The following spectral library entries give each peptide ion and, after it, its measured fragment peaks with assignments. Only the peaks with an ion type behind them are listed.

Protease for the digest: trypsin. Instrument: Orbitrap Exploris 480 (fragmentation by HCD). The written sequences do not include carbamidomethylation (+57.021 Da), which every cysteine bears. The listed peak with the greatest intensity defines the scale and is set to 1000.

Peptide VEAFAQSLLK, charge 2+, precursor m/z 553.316
Peak: 120.081 / 253 immonium F
Peak: 129.102 / 75 y1-H2O
Peak: 130.086 / 71 y1-NH3
Peak: 147.113 / 114 y1
Peak: 173.092 / 49 int EA-CO
Peak: 183.076 / 41 int EA-H2O
Peak: 191.119 / 160 int AF-CO
Peak: 199.181 / 124 int LL-CO
Peak: 200.103 / 40 int AQ
Peak: 201.088 / 59 int EA
Peak: 201.123 / 1000 a2
Peak: 216.100 / 31 int QS
Peak: 219.113 / 108 int AF
Peak: 227.176 / 48 int LL
Peak: 229.118 / 887 b2
Peak: 260.197 / 91 y2
Peak: 269.124 / 45 int AQS-H2O
Peak: 287.136 / 50 int AQS
Peak: 290.151 / 43 int AFA
Peak: 300.155 / 169 b3
Peak: 314.207 / 28 int SLL
Peak: 347.172 / 59 int FAQ
Peak: 373.281 / 74 y3
Peak: 400.222 / 35 int AQSL
Peak: 418.205 / 32 int AFAQ
Peak: 460.313 / 156 y4
Peak: 571.344 / 74 y5-NH3
Peak: 588.375 / 125 y5
Peak: 659.409 / 382 y6
Peak: 806.476 / 290 y7
Peak: 860.481 / 29 y8-NH3
Peak: 877.513 / 689 y8
Peak: 1006.563 / 172 y9
Estimated confidence: 99%

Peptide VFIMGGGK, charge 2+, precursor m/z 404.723
Peak: 120.081 / 945 immonium F
Peak: 129.102 / 1000 y1-H2O
Peak: 130.087 / 80 y1-NH3
Peak: 147.113 / 147 y1
Peak: 186.125 / 47 y2-H2O
Peak: 204.134 / 128 y2
Peak: 219.149 / 842 a2
Peak: 247.144 / 355 b2
Peak: 261.155 / 199 y3
Peak: 318.177 / 650 y4
Peak: 449.217 / 747 y5
Peak: 562.301 / 699 y6
Peak: 709.372 / 367 y7
Estimated confidence: 99%

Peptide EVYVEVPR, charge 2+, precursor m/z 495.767
Peak: 136.076 / 1000 immonium Y
Peak: 158.093 / 23 y1-NH3
Peak: 175.119 / 228 y1
Peak: 201.123 / 772 a2
Peak: 211.108 / 97 b2-H2O
Peak: 229.118 / 276 b2
Peak: 235.144 / 322 int VY-CO
Peak: 255.145 / 211 y2-NH3
Peak: 263.139 / 109 int VY
Peak: 272.171 / 236 y2
Peak: 300.179 / 17 y5++
Peak: 371.240 / 303 y3
Peak: 374.171 / 87 b3-H2O
Peak: 392.182 / 101 b3
Peak: 473.240 / 30 b4-H2O
Peak: 482.272 / 80 y4-H2O
Peak: 500.283 / 884 y4
Peak: 599.351 / 590 y5
Peak: 762.414 / 869 y6
Peak: 861.480 / 17 y7
Estimated confidence: 99%

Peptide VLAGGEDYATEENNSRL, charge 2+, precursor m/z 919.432
Peak: 136.076 / 77 immonium Y
Peak: 185.130 / 41 int LA
Peak: 185.165 / 902 a2
Peak: 186.087 / 65 int AGG
Peak: 187.072 / 88 int GE
Peak: 213.160 / 819 b2
Peak: 242.150 / 36 int LAG
Peak: 244.092 / 89 int EN
Peak: 251.103 / 42 int DY-CO
Peak: 279.099 / 40 int DY
Peak: 284.197 / 134 b3
Peak: 288.203 / 65 y2
Peak: 302.097 / 89 int GED
Peak: 315.130 / 124 int AGGE
Peak: 341.220 / 38 b4
Peak: 359.120 / 129 int GGED
Peak: 375.235 / 88 y3
Peak: 489.278 / 105 y4
Peak: 603.322 / 278 y5
Peak: 642.311 / 86 b7
Peak: 732.364 / 384 y6
Peak: 805.371 / 35 b8
Peak: 813.363 / 46 y15++
Peak: 843.395 / 35 y7-H2O
Peak: 861.405 / 458 y7
Peak: 962.454 / 1000 y8
Peak: 1015.483 / 77 y9-H2O
Peak: 1016.465 / 68 y9-NH3
Peak: 1033.491 / 980 y9
Peak: 1178.552 / 38 y10-H2O
Peak: 1179.533 / 54 y10-NH3
Peak: 1196.556 / 610 y10
Peak: 1293.569 / 46 y11-H2O
Peak: 1294.566 / 50 y11-NH3
Peak: 1311.582 / 611 y11
Peak: 1440.620 / 207 y12
Peak: 1497.649 / 264 y13
Peak: 1554.668 / 691 y14
Peak: 1608.682 / 66 y15-NH3
Peak: 1625.708 / 781 y15
Estimated confidence: 99%